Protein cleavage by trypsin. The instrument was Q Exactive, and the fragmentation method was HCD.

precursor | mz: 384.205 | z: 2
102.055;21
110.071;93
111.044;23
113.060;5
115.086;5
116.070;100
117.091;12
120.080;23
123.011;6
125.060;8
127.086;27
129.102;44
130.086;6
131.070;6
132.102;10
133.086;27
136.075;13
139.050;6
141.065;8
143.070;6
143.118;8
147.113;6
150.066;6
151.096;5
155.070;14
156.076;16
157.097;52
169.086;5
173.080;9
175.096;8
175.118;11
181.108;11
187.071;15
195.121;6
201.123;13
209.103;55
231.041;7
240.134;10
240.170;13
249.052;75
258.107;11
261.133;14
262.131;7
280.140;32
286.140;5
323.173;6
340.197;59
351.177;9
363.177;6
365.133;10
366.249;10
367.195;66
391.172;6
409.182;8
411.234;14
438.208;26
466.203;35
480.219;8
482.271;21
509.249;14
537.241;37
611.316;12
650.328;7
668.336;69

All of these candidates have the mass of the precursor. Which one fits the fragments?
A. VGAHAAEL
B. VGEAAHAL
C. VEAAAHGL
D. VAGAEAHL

B

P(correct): 0.99
Annotation: 132.10 y1, 340.20 y3, 411.23 y4, 482.27 y5, 611.32 y6, 668.34 y7, 157.10 b2, 286.14 b3, 650.33 y7-18, 129.10 a2, 258.11 int GEA, 280.14 int AAH, 351.18 int AAHA, 409.18 int EAAH, 102.06 Imm-E, 110.07 Imm-H